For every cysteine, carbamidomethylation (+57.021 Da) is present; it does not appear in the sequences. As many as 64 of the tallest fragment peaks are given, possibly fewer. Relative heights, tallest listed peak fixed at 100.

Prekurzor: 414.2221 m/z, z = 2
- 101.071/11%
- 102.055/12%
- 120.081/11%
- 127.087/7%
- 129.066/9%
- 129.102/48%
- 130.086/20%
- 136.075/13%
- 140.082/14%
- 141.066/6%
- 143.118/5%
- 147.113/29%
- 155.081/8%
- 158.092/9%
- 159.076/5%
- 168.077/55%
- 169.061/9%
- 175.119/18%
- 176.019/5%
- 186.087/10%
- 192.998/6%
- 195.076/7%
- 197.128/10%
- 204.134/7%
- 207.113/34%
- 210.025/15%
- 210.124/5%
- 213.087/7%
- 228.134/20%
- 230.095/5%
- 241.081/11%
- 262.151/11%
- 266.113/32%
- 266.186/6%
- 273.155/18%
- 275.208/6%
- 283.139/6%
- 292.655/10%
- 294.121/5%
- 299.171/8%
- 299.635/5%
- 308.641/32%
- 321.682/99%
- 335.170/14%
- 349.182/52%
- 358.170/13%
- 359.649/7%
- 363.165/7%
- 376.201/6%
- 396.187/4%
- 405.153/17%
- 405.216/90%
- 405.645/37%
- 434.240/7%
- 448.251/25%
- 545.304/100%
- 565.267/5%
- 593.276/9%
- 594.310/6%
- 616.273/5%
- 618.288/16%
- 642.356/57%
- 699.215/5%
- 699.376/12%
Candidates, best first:
1) QGPPVSSR, 99%
Modified residues: none | Error: -0.1 ppm | Matched intensity: 55% | Cleavages seen: 7 of 7 | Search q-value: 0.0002 | Observed mass: 826.430 Da | Residues the ladder does not order: none
Fragment matches: 101.07 a1, 127.09 int GP-CO, 155.08 int GP, 158.09 a2, 168.08 b2-H2O, 169.06 b2-NH3, 175.12 y1, 186.09 b2, 197.13 int PV, 262.15 y2, 266.11 b3-NH3, 273.16 y5++, 283.14 b3, 321.68 y6++, 349.18 y3, 363.17 b4-NH3, 405.22 parent-H2O++, 448.25 y4, 545.30 y5, 642.36 y6, 699.38 y7

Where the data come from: Organism of origin: Marchantia polymorpha. Experimental condition: run type: fraction series; material: thallus with rhizoids; pooled conditions: Tak-1, Tak-2, Mpfer-1, Mpmri-1; extract: strong cation exchange fractionation; fraction: SCX fraction 5. Enzymatic digestion was performed using trypsin. For these measurements the instrument was Q Exactive Plus and fragmentation was done by HCD.